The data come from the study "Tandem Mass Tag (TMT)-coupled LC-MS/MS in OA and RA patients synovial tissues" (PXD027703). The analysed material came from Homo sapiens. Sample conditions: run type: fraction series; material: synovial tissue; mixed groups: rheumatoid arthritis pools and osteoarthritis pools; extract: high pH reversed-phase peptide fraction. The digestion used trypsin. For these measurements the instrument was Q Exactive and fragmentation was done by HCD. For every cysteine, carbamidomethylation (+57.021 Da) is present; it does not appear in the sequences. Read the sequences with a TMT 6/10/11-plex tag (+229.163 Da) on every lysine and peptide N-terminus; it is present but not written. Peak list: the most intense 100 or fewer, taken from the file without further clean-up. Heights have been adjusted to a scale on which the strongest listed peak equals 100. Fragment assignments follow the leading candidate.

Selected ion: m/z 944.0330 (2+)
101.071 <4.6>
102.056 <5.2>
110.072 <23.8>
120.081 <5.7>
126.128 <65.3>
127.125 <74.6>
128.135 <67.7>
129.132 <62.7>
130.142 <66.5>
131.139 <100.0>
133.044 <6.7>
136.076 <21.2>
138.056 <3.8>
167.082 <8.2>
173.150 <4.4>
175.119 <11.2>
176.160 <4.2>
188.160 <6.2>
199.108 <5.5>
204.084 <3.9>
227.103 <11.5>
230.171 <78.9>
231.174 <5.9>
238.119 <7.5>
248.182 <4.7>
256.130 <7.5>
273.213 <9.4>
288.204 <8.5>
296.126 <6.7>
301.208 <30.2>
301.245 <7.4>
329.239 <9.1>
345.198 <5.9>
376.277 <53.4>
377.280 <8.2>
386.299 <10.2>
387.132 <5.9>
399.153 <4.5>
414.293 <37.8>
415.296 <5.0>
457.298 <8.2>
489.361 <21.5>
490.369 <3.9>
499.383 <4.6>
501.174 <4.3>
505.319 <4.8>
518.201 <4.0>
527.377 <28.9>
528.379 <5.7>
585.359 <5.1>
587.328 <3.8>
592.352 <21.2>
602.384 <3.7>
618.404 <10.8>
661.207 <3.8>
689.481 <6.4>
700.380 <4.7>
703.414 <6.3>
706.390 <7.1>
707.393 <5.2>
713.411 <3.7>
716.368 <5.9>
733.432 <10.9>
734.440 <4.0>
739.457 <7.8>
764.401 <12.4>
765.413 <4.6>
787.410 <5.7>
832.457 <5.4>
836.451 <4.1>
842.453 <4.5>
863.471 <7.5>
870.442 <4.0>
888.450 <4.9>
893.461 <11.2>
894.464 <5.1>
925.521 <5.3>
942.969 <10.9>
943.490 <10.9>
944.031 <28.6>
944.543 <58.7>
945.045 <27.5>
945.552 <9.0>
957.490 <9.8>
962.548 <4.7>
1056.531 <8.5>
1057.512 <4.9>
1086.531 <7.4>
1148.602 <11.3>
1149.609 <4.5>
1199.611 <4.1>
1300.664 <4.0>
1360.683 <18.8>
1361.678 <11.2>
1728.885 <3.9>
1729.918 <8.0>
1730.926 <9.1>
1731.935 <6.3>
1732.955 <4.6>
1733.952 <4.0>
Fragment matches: y1 at 376.277, y2 at 505.319, y3 at 592.352, y5 at 764.401, y6 at 863.471, y9 at 1148.602, y11 at 1360.683, b1 at 301.208, b2 at 414.293, b3 at 527.377, b5 at 739.457, b7 at 925.521, a1 at 273.213, a2 at 386.299, a3 at 499.383, p^2 at 944.031, int(PDGE) at 399.153, E immonium at 102.056, intact tag at 230.171, reporter at 126.128, reporter at 127.125, reporter at 128.135, reporter at 129.132, reporter at 130.142, reporter at 131.139, intact tag M+1 at 231.174, y1 M+1 at 377.280, b2 M+1 at 415.296, b3 M+1 at 528.379, y9 M+1 at 1149.609, y11 M+1 at 1361.678
Putative IDs:
* AILPDGEVVGDSEK (confidence 99%)
Mods: only the fixed ones
Precursor error: +5.9 ppm
Bond coverage: 10 of 13
Taxon: Homo sapiens
Specificity: one end was not made by the enzyme
Order not fixed by the main ion series: P4-D5, G6-E7, G10-D11